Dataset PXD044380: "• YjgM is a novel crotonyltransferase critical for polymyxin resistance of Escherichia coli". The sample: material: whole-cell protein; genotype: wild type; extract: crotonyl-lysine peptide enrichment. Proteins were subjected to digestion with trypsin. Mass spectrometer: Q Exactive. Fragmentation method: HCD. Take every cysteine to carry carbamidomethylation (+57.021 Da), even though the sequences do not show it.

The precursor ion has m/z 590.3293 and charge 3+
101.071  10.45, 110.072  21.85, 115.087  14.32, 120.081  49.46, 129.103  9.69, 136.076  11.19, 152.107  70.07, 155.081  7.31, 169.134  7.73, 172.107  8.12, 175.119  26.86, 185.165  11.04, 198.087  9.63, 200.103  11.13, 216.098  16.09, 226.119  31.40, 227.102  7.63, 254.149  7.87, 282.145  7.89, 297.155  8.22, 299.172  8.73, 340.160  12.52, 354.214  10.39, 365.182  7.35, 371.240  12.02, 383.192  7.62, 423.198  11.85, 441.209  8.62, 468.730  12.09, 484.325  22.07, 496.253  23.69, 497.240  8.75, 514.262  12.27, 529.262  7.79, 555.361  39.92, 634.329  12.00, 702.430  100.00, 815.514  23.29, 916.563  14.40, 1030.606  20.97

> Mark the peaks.
y1 +R (175.119); y2 +K[Crotonyl] (371.240); y3 +I (484.325); y4 +A (555.361); y5 +F (702.430); y6 +L (815.514); y7 +T (916.563); y8 +N (1030.606); b2 +QA (200.103); b3 +V (299.172); b5 +TN (514.262); y2-NH3 (354.214); b3-NH3 (282.145); b4-NH3 (383.192); b5-H2O (496.253); b5-NH3 (497.240); a1 (101.071); a2 (172.107); int. TN-H2O (198.087); int. TN (216.098); int. PQ (226.119); int. NPQ (340.160); int. TNPQ (441.209); Imm-F (120.081)

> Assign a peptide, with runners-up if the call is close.
QAVTNPQNTLFAIK[Crotonyl]R
How sure: 99%

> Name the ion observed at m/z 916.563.
m/z 916.563 is due to y7, that is, the last 7 residues (TLFAIKR), charge 1+.

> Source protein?
Chaperone protein DnaK (dnaK, P0A6Z0), residues 57 to 71.

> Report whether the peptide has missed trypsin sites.
None were missed.